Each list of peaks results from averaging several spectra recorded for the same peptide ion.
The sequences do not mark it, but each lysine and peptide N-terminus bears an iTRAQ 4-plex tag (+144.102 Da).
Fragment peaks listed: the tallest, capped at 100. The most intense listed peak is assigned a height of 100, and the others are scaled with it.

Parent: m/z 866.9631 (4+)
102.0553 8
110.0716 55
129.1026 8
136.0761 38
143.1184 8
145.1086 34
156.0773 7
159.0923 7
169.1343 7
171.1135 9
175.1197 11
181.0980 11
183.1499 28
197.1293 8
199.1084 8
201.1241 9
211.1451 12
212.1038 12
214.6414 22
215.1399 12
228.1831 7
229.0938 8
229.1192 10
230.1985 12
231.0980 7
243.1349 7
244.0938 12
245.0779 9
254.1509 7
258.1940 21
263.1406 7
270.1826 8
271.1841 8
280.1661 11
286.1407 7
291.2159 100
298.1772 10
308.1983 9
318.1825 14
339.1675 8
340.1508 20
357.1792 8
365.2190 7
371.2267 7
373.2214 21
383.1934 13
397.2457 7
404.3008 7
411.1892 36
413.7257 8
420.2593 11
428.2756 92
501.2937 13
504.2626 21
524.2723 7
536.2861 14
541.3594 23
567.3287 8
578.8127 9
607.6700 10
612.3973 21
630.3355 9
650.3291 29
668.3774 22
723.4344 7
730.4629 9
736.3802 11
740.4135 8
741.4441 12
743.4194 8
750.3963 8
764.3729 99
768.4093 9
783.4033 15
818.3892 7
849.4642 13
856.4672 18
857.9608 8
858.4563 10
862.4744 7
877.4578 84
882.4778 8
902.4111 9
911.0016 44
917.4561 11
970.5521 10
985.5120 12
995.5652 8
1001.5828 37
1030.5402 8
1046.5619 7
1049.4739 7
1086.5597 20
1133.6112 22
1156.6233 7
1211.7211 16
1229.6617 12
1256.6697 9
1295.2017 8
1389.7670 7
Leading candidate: LDYNNIPTVVFSHPPIGTVGLTEDEAIHK (0.99)
Modified residues: only the fixed ones
Backbone bonds with an ion: 18 of 28
Order not shown by the fragments: P7-H13, P15-V19
Explained peaks: 102.0553 immonium E | 110.0716 immonium H | 136.0761 immonium Y | 143.1184 internal IG-28 | 145.1086 whole tag | 171.1135 internal IG | 181.0980 internal PT-18 | 183.1499 internal IP-28 | 197.1293 internal LT-18 | 199.1084 internal PT | 201.1241 internal TV | 211.1451 internal IP | 214.6414 y2^2 | 215.1399 internal LT | 229.0938 internal NN | 230.1985 a1 | 231.0980 internal TE | 245.0779 internal ED | 258.1940 b1 | 270.1826 internal VGL | 271.1841 y3^2 | 280.1661 internal PTV-18 | 291.2159 y1 | 298.1772 internal PTV | 308.1983 internal PPI | 365.2190 internal PPIG | 371.2267 y5^2 | 373.2214 b2 | 397.2457 internal PTVV | 428.2756 y2 | 536.2861 b3 | 541.3594 y3 | 607.6700 y16^3 | 612.3973 y4 | 650.3291 b4 | 723.4344 y5-18 | 736.3802 a5 | 741.4441 y5 | 764.3729 b5 | 849.4642 a6 | 856.4672 y6 | 862.4744 y15^2 | 877.4578 b6 | 911.0016 y16^2 | 985.5120 y7 | 1046.5619 b18-18^2 | 1086.5597 y8 | 1133.6112 b20^2 | 1156.6233 b9-18 | 1256.6697 y10

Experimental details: Sample source (organism): Plasmodium falciparum. MS2 fragmentation method: HCD.